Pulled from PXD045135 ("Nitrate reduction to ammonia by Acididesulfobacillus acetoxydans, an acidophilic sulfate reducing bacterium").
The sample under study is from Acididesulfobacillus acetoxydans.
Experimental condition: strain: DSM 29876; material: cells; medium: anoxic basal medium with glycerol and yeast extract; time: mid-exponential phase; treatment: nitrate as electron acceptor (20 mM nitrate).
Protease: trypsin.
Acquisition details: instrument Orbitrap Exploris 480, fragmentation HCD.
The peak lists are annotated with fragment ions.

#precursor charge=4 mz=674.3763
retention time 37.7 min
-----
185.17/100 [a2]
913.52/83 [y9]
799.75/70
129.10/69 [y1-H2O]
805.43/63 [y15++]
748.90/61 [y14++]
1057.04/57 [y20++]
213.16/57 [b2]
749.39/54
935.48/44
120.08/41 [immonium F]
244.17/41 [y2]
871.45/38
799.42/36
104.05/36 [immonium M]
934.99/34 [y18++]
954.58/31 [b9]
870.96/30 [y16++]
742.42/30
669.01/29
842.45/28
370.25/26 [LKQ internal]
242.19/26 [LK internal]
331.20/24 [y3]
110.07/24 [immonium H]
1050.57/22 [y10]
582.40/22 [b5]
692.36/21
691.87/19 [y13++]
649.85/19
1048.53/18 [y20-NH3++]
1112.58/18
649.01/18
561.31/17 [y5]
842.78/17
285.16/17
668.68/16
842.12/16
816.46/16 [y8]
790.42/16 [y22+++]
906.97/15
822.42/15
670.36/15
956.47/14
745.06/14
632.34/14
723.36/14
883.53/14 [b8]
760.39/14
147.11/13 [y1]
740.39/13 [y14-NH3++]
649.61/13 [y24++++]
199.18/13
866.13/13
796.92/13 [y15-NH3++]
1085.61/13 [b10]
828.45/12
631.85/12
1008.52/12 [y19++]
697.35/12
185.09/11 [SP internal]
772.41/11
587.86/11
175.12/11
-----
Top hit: VILKQPFGAMLNNFAHPAALMVSPK
Posterior probability: 0.99
PTMs: none
Precursor error: +7.8 ppm
Share of listed intensity explained: 60%
Cleavages seen: 18 of 24
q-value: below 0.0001
Protein: Glutathione-binding protein GsiB (DEACI_1382, A0A8S0WN53)
Position in protein: 158-182
Taxon: Acididesulfobacillus acetoxydans
Neutral mass: 2693.476 Da
Order not fixed by the main ion series: K4-Q5, N13-A15, A18-L20, M21-V22